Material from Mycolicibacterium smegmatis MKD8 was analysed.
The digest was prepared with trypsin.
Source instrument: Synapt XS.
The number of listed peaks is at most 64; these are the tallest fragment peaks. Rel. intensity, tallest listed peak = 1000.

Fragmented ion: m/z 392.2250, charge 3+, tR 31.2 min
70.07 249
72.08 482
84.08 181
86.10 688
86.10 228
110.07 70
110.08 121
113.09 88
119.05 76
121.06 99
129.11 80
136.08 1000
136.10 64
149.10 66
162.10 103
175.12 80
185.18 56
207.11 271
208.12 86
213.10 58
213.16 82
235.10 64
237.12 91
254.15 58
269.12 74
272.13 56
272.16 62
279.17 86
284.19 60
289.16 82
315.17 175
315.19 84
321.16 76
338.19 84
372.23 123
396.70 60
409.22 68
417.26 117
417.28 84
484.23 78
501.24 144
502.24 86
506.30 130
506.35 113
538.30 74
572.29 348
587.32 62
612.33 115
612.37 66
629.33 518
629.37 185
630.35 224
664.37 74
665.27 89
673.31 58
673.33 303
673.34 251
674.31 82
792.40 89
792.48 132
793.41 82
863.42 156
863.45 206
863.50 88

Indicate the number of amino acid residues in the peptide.
It contains 10 residues.

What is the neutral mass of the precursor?
From (m/z − 1.00728) × 3 we get 1173.653 Da.

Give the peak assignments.
417.26 y3 +RNK
629.33 y5 +PD
315.17 y5 2+
792.40 y6 +Y
396.70 y6 2+
538.30 y9 2+ +LVA
213.16 b2 +VL
70.07 Imm-P
72.08 Imm-V
84.08 Imm-K-NH3
86.10 Imm-L/I
136.08 Imm-Y

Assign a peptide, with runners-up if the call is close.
{"VLVAYPDRNK": 0.98}

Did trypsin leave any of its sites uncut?
1, after R8.

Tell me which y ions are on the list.
y3, y5, y6 and y9.

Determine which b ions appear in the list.
b2.

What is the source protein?
Large ribosomal subunit protein uL24 (rplX, A0QSG0), residues 23 to 32.